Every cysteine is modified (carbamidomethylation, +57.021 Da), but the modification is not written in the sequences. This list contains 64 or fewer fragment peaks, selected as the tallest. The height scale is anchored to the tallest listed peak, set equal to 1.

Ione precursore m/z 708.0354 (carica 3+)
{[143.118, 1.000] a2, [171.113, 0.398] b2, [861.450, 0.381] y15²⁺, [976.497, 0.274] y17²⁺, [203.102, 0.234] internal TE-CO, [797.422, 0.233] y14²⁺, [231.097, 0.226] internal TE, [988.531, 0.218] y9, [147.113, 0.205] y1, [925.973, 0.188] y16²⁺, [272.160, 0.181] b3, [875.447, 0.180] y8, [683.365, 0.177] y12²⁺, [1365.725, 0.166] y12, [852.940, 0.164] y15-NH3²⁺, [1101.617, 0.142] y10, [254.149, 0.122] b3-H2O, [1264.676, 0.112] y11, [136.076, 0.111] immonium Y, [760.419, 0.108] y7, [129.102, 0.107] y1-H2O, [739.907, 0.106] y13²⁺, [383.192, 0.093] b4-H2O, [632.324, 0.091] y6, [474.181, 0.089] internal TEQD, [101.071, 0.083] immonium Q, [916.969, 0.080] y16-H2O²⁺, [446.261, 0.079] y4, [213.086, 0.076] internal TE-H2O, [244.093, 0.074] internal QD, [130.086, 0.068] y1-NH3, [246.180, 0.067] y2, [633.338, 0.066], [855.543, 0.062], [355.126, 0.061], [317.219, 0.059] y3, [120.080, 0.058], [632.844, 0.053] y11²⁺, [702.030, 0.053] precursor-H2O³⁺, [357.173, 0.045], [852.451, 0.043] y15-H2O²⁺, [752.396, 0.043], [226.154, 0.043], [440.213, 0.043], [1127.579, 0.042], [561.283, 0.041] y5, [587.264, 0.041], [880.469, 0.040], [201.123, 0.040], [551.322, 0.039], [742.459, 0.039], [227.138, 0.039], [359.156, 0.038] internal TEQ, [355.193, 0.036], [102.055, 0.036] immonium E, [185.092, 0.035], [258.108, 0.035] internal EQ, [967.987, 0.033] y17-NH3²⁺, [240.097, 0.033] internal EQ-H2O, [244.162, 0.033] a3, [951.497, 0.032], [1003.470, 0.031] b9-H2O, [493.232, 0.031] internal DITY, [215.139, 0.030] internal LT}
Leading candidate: GLTEQDITYLLDKADEAVK
Confidence in the match: near certain
Modified residues: none
Calculated mass: 2121.0841 Da
Intensity explained: 89%
Bond coverage: 17 of 18
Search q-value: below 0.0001
Precursor neutral mass: 2121.084 Da

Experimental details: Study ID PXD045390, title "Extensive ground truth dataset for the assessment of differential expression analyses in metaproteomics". Enzyme used for proteolysis: trypsin. Fragmentation: HCD; instrument: Orbitrap Exploris 480.